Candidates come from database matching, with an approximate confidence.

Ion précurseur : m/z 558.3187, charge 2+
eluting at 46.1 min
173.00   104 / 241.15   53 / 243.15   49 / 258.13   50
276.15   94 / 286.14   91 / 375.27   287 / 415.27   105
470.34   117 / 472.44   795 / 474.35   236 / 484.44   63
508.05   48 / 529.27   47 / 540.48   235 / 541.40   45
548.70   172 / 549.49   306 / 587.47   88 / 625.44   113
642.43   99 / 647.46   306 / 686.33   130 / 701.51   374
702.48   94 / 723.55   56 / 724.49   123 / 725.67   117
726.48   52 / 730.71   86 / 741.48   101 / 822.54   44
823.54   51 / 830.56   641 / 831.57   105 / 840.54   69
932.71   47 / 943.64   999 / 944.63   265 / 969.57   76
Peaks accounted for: 276.15 [y2], 375.27 [y3], 474.35 [y4], 587.47 [y5], 701.51 [y6], 830.56 [y7], 943.64 [y8], 472.44 [y8++], 508.05 [y9++], 286.14 [b3], 415.27 [b4], 529.27 [b5], 642.43 [b6], 741.48 [b7], 840.54 [b8], 969.57 [b9], 625.44 [b6-NH3], 723.55 [b7-H2O], 724.49 [b7-NH3], 822.54 [b8-H2O], 823.54 [b8-NH3], 549.49 [precursor-H2O++], 702.48 [y6 iso1], 831.57 [y7 iso1], 944.63 [y8 iso1]
Ranked matches:
  TALENLVVEK (secure)
PTMs: none
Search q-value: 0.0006

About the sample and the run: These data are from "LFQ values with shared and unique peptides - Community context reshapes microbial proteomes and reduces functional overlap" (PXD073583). Sample conditions: medium: YCFA medium. Proteins were proteolysed with trypsin. Which fragmentation method? CID. Fragment tolerance: 0.5 m/z.